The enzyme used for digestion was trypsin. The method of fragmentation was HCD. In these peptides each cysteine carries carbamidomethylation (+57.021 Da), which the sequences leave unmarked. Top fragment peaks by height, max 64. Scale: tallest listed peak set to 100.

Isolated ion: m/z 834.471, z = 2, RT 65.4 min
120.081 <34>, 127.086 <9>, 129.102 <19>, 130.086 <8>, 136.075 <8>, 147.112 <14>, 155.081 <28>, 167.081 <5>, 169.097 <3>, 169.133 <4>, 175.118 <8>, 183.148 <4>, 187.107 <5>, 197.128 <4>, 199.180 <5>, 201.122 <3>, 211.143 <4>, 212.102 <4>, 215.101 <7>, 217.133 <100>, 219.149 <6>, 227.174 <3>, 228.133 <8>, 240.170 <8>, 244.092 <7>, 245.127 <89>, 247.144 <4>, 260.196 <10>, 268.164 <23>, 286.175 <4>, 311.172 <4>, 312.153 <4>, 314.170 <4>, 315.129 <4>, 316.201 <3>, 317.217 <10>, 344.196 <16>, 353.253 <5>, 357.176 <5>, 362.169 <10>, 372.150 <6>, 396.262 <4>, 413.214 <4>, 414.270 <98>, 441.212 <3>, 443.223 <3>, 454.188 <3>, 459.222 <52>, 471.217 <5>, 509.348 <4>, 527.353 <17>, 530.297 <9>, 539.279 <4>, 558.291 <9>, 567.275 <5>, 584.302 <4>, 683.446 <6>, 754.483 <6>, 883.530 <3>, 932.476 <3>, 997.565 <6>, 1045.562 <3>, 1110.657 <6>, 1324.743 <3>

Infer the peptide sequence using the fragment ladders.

Precursor neutral mass is 1666.927 Da (m/z 834.471, charge state 2+).

y-ion ladder, read starting at the C-terminus, from H2O plus a proton (19.018):
y1 147.112: +128.094 = K
y2 260.196: +113.084 = L/I
y3 317.217: +57.021 = G
y4 414.270: +97.053 = P
y5 527.353: +113.083 = L/I
y? 683.446: +156.093 = possibly R, or G + V
y? 754.483: +71.037 = A
y? 883.530: +129.047 = E
y? 997.565: +114.035 = N
y? 1110.657: +113.092 = L/I
y? 1324.743: +214.086 = possibly D + V
Whole peptide (MH+) minus the last y ion: 343.19 = an unread stretch

b series | from N-terminus | start H+ (1.007):
b2 245.127: +244.120 = possibly F + P, or L/I + M
b3 344.196: +99.069 = V
b4 459.222: +115.026 = D
b5 558.291: +99.069 = V

Partial sequence: [244.120 Da]VDVLNEA[156.093 Da]LPGLK. Each L may be isoleucine.

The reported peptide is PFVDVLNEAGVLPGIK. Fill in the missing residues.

The gap of 244.120 is PF, calculated 244.121.
The gap of 156.093 is GV, calculated 156.090.
Peptide mass: 1666.929 Da (calculated).

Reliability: 0.99
Explained peaks: Imm-F = 120.081; internal PG-CO = 127.086; y1-H2O = 129.102; y1-NH3 = 130.086; y1 = 147.112; internal PG = 155.081; internal LP-CO = 183.148; internal VD-CO = 187.107; internal LP = 211.143; internal VD = 215.101; a2 = 217.133; internal FV-CO = 219.149; internal LN = 228.133; internal NE = 244.092; b2 = 245.127; internal FV = 247.144; y2 = 260.196; internal LPG = 268.164; internal VDV = 314.170; internal NEA = 315.129; a3 = 316.201; y3 = 317.217; b3 = 344.196; internal LNE = 357.176; internal FVD = 362.169; internal NEAG = 372.150; y4-H2O = 396.262; y4 = 414.270; b4-H2O = 441.212; b4 = 459.222; y5 = 527.353; a5 = 530.297; b5 = 558.291; y7 = 683.446; y8 = 754.483; y9 = 883.530; y10 = 997.565; y11 = 1110.657; y13 = 1324.743